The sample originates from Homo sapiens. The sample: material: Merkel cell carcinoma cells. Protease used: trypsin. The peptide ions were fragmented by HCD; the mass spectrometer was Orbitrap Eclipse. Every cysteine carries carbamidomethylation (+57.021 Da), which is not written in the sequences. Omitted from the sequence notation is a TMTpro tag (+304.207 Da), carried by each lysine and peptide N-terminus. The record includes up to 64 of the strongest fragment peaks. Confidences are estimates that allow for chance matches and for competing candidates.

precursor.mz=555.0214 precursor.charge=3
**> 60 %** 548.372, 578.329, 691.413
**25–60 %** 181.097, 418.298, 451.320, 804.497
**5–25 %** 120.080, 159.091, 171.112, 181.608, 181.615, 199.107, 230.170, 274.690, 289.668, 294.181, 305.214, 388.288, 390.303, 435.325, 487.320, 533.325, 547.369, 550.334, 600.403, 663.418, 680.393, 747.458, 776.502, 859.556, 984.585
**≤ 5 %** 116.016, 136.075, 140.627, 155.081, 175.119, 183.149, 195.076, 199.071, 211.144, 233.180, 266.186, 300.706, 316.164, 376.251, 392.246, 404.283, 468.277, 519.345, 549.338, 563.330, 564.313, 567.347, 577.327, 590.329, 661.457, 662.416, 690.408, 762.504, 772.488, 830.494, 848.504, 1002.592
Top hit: LCLLPTLPK, probability 0.99
Mods: only the fixed ones
Error: +1.5 ppm
Intensity explained: 71%
Protein: RNA helicase aquarius (AQR, O60306)
Position in protein: 384-392
Taxon: Homo sapiens
Observed mass: 1662.042 Da
Stretches of unproven order: none
Interpreted peaks: 171.11 int. PT-CO; 181.10 int. PT-H2O; 183.15 int. LP-CO; 199.11 int. PT; 211.14 int. LP; 274.69 y(2) 2+; 305.21 whole tag; 390.30 a(1); 418.30 b(1); 451.32 y(1); 548.37 y(2); 550.33 a(2); 578.33 b(2); 661.46 y(3); 663.42 a(3); 691.41 b(3); 762.50 y(4); 776.50 a(4); 804.50 b(4); 859.56 y(5); 984.59 b(6)-H2O; 1002.59 b(6)